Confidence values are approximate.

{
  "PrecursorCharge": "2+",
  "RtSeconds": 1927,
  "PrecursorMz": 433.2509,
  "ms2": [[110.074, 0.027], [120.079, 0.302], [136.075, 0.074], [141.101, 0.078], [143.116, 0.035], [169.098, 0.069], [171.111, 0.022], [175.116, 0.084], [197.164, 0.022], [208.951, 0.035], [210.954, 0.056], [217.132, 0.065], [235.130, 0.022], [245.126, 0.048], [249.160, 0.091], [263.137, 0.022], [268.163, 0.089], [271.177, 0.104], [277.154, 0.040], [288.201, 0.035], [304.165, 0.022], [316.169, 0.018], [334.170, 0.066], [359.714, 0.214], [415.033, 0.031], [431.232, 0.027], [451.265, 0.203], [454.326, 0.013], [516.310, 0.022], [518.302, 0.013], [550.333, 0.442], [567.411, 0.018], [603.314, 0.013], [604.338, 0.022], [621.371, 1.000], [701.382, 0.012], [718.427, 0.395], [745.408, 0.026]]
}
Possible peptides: {"FPAVYLR": "99%"}
Modifications: none
Molecular formula: C43H64N10O9
Monoisotopic mass: 864.4858 Da
Mass error: +1.7 ppm
Matched intensity: 89%
Backbone bonds with an ion: 6 of 6
Organism: Oryctolagus cuniculus
Observed mass: 864.487 Da
Order taken from the database: none
Peaks accounted for:
  120.079 imm(F)
  136.075 imm(Y)
  141.101 int(PA-CO)
  143.116 int(AV-CO)
  169.098 int(PA)
  171.111 int(AV)
  175.116 y1
  217.132 a2
  245.126 b2
  249.160 int(YL-CO)
  263.137 int(VY)
  268.163 int(PAV)
  271.177 y2-NH3
  277.154 int(YL)
  288.201 y2
  316.169 b3
  359.714 y6++
  451.265 y3
  550.333 y4
  604.338 y5-NH3
  621.371 y5
  718.427 y6

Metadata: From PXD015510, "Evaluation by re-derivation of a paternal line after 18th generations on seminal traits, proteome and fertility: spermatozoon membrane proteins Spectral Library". Sample: Oryctolagus cuniculus cuniculus. Recorded for this sample: strain: paternal line R; material: spermatozoa. Peptides were generated by digestion with trypsin. Note that the instrument was TripleTOF 5600.